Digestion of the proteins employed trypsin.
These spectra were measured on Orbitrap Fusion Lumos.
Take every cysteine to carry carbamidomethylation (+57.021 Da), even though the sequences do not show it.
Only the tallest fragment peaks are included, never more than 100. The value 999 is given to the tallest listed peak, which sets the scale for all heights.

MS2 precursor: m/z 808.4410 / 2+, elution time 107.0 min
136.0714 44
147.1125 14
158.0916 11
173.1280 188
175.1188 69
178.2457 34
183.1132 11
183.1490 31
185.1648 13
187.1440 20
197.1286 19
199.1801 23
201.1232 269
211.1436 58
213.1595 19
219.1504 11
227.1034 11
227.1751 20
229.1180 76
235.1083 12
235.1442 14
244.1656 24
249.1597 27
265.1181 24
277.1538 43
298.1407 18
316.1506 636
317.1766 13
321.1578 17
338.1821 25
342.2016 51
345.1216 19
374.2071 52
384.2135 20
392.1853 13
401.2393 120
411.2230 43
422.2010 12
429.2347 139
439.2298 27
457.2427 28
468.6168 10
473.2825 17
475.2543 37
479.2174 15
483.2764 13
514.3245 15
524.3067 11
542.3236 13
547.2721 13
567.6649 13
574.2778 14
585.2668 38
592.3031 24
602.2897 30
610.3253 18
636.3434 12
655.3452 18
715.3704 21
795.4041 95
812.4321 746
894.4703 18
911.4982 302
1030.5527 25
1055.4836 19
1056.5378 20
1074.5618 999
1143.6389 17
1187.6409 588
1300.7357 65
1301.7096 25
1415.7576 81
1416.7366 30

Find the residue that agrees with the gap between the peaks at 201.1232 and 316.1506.
Subtraction gives 115.0274, which matches the residue mass of aspartate (D) (115.0269).

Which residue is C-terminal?
That is arginine (R).

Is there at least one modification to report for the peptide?
No, there is none to report.

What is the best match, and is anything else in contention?
#1 SLDIIYVPLYTYR [99%]

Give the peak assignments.
y8 at 1074.5618, y6 at 812.4321, b3 at 316.1506, y9 at 1187.6409, y7 at 911.4982, b2 at 201.1232, a2 at 173.1280, b4 at 429.2347, a4 at 401.2393, y6-NH3 at 795.4041, y11 at 1415.7576, internal LD at 229.1180, y1 at 175.1188, y10 at 1300.7357, internal PL at 211.1436, internal PLY at 374.2071, internal LDI at 342.2016, internal IY at 277.1538, b4-H2O at 411.2230, y4-NH3 at 585.2668, internal PLYT at 475.2543, internal PL-CO at 183.1490, y4 at 602.2897, y3 at 439.2298, internal IY-CO at 249.1597, y2 at 338.1821, internal YT at 265.1181, internal II-CO at 199.1801, y5 at 715.3704, internal II at 227.1751, internal VP at 197.1286, y7-NH3 at 894.4703, b3-H2O at 298.1407, y2-NH3 at 321.1578, a5 at 514.3245, b5 at 542.3236, y3-NH3 at 422.2010, b5-H2O at 524.3067, y1-NH3 at 158.0916, b2-H2O at 183.1132

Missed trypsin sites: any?
No, none.

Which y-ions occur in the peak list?
y1, y2, y3, y4, y5, y6, y7, y8, y9, y10 and y11.